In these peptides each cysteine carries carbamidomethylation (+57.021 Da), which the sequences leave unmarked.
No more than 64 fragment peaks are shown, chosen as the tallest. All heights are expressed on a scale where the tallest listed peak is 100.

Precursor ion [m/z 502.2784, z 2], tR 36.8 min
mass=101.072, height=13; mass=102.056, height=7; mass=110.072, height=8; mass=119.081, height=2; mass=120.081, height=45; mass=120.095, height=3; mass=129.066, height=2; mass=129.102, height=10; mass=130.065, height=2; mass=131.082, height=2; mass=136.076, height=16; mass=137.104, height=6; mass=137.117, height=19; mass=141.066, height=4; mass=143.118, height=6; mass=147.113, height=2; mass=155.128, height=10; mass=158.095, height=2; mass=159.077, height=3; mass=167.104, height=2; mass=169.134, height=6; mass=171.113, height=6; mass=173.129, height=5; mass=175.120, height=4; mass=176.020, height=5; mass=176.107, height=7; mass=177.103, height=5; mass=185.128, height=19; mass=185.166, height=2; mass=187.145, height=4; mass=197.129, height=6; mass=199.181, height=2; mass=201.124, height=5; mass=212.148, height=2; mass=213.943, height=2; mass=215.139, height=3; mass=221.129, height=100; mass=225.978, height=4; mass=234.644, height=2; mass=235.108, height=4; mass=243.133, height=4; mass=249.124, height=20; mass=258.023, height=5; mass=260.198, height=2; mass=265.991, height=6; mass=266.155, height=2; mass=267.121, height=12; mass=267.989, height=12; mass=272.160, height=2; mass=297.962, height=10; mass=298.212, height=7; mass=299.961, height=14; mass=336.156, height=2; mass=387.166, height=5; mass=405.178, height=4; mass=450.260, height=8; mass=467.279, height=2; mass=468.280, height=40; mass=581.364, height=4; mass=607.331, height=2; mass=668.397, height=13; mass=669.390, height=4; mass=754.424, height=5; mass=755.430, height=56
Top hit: TFSSIPVSR[Label:13C(6)15N(4)] - 0.99
Modifications: a heavy SILAC label on R9
Molecular formula: C38[13C]6H72N8[15N]4O14
Monoisotopic mass: 1002.5374 Da
Precursor error: +4.9 ppm
Share of listed intensity explained: 56%
Bonds covered: 6 of 8
From protein: Cytoplasmic dynein 1 heavy chain 1 (DYNC1H1, Q14204)
Neutral mass: 1002.542 Da
Residues whose order the peaks leave open: T1-F2, P6-V7
Assignments: immonium F = 120.081, int(PV-CO) = 169.134, int(SI-CO) = 173.129, y1 = 185.128, int(PV) = 197.129, int(SI) = 201.124, a2 = 221.129, y4^2+ = 234.644, int(FS) = 235.108, b2 = 249.124, y2 = 272.160, b3 = 336.156, b4-H2O = 405.178, y4 = 468.280, y5 = 581.364, y6 = 668.397, y7 = 755.430

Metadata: The sample: organism: Homo sapiens; hepatitis C virus; strain: Huh7.5; material: cell lysate streptavidin pull-down; extract: biotinylated proteins, streptavidin enrichment, in-gel trypsin digest. Proteolysis: trypsin. These are HCD spectra acquired on Q Exactive.